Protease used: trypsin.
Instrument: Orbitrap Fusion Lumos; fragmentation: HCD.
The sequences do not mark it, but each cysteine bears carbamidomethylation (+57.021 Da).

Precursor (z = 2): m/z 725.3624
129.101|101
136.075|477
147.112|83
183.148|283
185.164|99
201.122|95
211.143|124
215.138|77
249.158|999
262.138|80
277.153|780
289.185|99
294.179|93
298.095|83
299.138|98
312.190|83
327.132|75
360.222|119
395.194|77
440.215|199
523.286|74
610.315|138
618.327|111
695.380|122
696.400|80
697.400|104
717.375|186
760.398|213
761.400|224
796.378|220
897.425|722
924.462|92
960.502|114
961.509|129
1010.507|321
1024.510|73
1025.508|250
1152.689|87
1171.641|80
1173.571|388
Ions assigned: {"y(1)-H2O": 129.101, "Y immonium": 136.075, "y(1)": 147.112, "y(2)-NH3": 201.122, "IT internal": 215.138, "a(2)": 249.158, "b(2)": 277.153, "y(3)": 289.185, "YY-CO internal": 299.138, "YY internal": 327.132, "y(4)": 360.222, "b(3)": 440.215, "y(5)": 523.286, "y(6)": 610.315, "y(8)": 796.378, "y(9)": 897.425, "y(10)": 1010.507, "y(11)": 1173.571}
Possible sequences:
- IYYITADSYAAAK (confidence 0.99)
Calculated mass: 1448.7187 Da
Precursor mass error: -5.9 ppm
Explained intensity: 65%
Backbone bonds with an ion: 9 of 12
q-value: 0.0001
Neutral mass: 1448.710 Da